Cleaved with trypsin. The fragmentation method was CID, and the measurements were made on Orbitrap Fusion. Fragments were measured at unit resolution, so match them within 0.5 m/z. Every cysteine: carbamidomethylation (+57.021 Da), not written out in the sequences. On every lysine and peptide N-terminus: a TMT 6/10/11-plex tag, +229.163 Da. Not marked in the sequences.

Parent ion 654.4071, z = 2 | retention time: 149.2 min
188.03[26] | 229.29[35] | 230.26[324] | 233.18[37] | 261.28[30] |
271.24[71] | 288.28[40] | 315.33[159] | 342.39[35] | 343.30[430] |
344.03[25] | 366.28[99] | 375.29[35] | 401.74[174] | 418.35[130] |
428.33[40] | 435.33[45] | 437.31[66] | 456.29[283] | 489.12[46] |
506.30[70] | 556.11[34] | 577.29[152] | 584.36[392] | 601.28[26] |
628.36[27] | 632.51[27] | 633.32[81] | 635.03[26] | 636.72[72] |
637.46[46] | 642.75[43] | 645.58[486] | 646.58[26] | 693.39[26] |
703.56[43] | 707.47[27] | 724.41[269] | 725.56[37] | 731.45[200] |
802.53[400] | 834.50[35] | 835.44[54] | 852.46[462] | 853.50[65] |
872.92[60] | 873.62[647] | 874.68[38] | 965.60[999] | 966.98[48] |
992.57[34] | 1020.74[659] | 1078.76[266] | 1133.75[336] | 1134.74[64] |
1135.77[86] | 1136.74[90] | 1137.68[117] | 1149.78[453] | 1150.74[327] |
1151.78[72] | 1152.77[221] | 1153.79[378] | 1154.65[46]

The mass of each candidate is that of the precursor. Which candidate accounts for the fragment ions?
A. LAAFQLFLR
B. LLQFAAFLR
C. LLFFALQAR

Answer: B (LLQFAAFLR).

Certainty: confident
Interpreted peaks: y2-NH3 = 271.24, y2 = 288.28, a1 = 315.33, b1 = 343.30, y3-NH3 or y7-NH3++ = 418.35, a2 = 428.33, y3 = 435.33, b2 = 456.29, y4 = 506.30, y5 = 577.29, b3 = 584.36, p-H2O++ = 645.58, a4 = 703.56, y6-NH3 = 707.47, y6 = 724.41, y6 M+1 = 725.56, b4 = 731.45, b5 = 802.53, y7-H2O = 834.50, y7-NH3 = 835.44, y7 = 852.46, y7 M+1 = 853.50, b6 = 873.62, b6 M+1 = 874.68, y8 = 965.60, b7 = 1020.74, b8 = 1133.75, b8 M+1 = 1134.74